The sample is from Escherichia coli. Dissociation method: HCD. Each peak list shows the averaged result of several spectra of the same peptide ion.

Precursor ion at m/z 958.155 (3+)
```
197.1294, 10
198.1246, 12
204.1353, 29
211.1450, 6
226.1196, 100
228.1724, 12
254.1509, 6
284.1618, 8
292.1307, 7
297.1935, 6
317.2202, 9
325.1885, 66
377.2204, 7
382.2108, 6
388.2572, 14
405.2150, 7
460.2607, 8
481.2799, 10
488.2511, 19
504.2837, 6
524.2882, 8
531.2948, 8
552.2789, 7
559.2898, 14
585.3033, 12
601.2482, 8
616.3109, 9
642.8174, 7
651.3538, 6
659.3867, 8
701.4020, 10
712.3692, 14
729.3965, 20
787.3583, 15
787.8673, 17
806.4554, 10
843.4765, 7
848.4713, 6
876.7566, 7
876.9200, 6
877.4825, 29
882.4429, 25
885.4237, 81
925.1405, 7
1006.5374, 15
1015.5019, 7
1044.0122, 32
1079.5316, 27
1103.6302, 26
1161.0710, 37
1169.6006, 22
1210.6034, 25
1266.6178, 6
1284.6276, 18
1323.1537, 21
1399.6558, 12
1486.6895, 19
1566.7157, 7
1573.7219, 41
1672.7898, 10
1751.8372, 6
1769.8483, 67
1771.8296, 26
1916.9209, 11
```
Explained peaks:
| m/z | ion |
|---|---|
| 197.1294 | int PV |
| 198.1246 | int PQ-CO |
| 204.1353 | y2 |
| 211.1450 | b2-NH3 |
| 226.1196 | int PQ |
| 228.1724 | b2 |
| 284.1618 | int PVS |
| 292.1307 | int YAG |
| 317.2202 | y3 |
| 325.1885 | int PQV |
| 388.2572 | y4 |
| 405.2150 | int YAGL |
| 488.2511 | int PQVY |
| 559.2898 | int PQVYA |
| 585.3033 | y10++ |
| 601.2482 | int PVSSDD |
| 616.3109 | int PQVYAG |
| 642.8174 | y11++ |
| 659.3867 | y6 |
| 787.3583 | y14++ |
| 787.8673 | y14++ 13C |
| 806.4554 | y7 |
| 843.4765 | b8 |
| 876.9200 | y16-NH3++ |
| 882.4429 | y24+++ |
| 885.4237 | y16++ |
| 925.1405 | y25+++ |
| 1006.5374 | y9 |
| 1015.5019 | y18++ |
| 1044.0122 | y19++ |
| 1079.5316 | y20++ |
| 1103.6302 | b10 |
| 1161.0710 | y21++ |
| 1169.6006 | y10 |
| 1210.6034 | y22++ |
| 1266.6178 | y11-H2O |
| 1284.6276 | y11 |
| 1323.1537 | y24++ |
| 1399.6558 | y12 |
| 1486.6895 | y13 |
| 1573.7219 | y14 |
| 1672.7898 | y15 |
| 1751.8372 | y16-H2O |
| 1769.8483 | y16 |
| 1916.9209 | y17 |
Best match: VKPQVYAGLFPVSSDDYEAFRDALGK
Probability correct: 0.99
Chemical formula: C132H198N32O40 | Calculated monoisotopic mass: 2871.4443 Da | Cleavages seen: 21 of 25 | From protein: Elongation factor 4 (lepA, P60785) | Location: 291-316